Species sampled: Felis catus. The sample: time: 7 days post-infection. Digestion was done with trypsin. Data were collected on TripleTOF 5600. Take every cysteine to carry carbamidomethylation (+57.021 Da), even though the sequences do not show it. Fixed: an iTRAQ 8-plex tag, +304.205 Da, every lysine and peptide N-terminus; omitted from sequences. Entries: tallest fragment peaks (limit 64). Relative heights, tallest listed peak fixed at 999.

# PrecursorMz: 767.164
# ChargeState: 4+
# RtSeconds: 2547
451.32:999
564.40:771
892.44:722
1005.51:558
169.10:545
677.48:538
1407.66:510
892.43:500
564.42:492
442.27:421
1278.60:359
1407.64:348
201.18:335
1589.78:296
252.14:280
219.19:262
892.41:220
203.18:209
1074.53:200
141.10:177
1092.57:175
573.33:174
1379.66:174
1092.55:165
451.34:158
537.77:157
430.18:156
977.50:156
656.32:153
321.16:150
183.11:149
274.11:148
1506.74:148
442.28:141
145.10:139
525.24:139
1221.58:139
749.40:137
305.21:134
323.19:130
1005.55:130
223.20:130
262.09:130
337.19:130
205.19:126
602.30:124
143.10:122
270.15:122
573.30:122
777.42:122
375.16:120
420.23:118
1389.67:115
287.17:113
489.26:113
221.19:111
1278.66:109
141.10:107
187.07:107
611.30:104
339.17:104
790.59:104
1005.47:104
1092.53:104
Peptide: HMGFDISEGEVTAPAPATCLILK
P(correct): 99%
Mods: only the fixed ones
Formula: C122[13C]14H221N33[15N]2O40S2
Calculated monoisotopic mass: 3064.6187 Da
Intensity explained: 42%
Bond coverage: 11 of 22
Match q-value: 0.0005
Protein: Phospholysine phosphohistidine inorganic pyrophosphate phosphatase (LHPP, A0ABI7WQA4)
Taxon: Felis catus
Neutral mass: 3064.627 Da
Order not shown by the fragments: M2-D5, T12-L20
Peak identities: intact tag 305.21, int. PATC 430.18, b1 442.28, y1 451.32, b7-H2O(2+) 537.77, y2 564.40, b8-H2O(2+) 602.30, b8(2+) 611.30, y3 677.48, b5 892.43, b6 1005.51, b7-H2O 1074.53, b7 1092.55, b8 1221.58, b9 1278.60, a10 1379.66, b10-H2O 1389.67, b10 1407.64, b11 1506.74, b12-H2O 1589.78